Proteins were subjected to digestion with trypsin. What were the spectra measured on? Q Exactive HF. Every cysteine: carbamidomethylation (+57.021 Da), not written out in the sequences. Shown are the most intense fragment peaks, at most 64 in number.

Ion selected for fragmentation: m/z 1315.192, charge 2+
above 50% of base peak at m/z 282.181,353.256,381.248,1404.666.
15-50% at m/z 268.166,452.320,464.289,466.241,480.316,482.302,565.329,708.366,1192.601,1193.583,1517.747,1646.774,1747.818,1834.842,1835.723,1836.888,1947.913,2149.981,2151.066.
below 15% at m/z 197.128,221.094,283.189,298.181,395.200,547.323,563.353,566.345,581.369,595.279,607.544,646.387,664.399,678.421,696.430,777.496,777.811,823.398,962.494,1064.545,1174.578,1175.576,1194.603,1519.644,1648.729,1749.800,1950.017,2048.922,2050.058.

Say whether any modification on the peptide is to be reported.
No, there is none to report.

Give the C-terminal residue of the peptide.
R = arginine.

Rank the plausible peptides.
* VPALVTTLSTELPDQLQDLEAGYR, probability 0.99

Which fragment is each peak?
395.20  y3
466.24  y4
595.28  y5
708.37  y6
823.40  y7
1064.55  y9
1192.60  y10
1404.67  y12
1517.75  y13
1646.77  y14
1747.82  y15
197.13  b2
268.17  b3
381.25  b4
480.32  b5
581.37  b6
1174.58  y10-H2O
1175.58  y10-NH3
563.35  b6-H2O
664.40  b7-H2O
777.50  b8-H2O
353.26  a4
452.32  a5
282.18  internal PAL

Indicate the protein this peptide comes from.
Septation ring formation regulator EzrA (ezrA, Q97RK0), residues 221 to 244.

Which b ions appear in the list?
b2, b3, b4, b5 and b6.

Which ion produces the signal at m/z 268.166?
Identity of m/z 268.166: b3 - the first 3 residues (VPA), charge 1+.

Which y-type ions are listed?
y3, y4, y5, y6, y7, y9, y10, y12, y13, y14 and y15.